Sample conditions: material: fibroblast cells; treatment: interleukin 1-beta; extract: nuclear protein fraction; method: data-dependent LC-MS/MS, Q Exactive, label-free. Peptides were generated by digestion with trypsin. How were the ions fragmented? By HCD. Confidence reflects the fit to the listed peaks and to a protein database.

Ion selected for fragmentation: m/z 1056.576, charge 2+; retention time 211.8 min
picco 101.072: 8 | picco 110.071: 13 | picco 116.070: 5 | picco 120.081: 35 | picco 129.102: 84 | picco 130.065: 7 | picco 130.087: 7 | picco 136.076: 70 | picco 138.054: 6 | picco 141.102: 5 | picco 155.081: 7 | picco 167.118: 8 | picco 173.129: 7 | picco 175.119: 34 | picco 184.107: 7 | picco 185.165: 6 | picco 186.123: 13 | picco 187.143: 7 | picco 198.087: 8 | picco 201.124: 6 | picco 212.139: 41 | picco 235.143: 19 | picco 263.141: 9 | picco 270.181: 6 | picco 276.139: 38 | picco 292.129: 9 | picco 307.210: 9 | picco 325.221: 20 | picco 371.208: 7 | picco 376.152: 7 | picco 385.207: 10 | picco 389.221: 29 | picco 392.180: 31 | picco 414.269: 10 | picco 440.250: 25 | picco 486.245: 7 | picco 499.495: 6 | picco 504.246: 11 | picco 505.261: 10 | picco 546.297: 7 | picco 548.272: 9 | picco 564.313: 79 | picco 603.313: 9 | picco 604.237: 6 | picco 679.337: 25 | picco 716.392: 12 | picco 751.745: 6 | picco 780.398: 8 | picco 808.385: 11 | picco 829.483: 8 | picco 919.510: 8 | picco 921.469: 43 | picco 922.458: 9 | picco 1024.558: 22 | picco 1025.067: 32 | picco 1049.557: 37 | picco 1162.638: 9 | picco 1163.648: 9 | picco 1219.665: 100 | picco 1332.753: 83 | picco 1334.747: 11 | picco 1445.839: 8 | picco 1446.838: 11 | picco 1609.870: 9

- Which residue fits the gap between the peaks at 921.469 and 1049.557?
  With a residue mass of 128.095, lysine (K) matches the gap of 128.088.

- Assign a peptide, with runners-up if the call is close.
  * M(ox)KLDYILGLKIEDFLER (prob. 99%)

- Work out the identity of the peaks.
  120.081	imm(F)
136.076	imm(Y)
175.119	y_1+
212.139	b_2-CH4SO+
276.139	b_2+
325.221	b_3-CH4SO+
371.208	b_3-H2O+
389.221	b_3+
392.180	int. LDY
440.250	b_4-CH4SO+
486.245	b_4-H2O+
504.246	b_4+
546.297	y_4-H2O+
564.313	y_4+
603.313	b_5-CH4SO+
679.337	y_5+
716.392	b_6-CH4SO+
780.398	b_6+
808.385	y_6+
829.483	b_7-CH4SO+
921.469	y_7+
1049.557	y_8+
1162.638	y_9+
1163.648	y_9+ 13C
1219.665	y_10+
1332.753	y_11+
1445.839	y_12+
1446.838	y_12+ 13C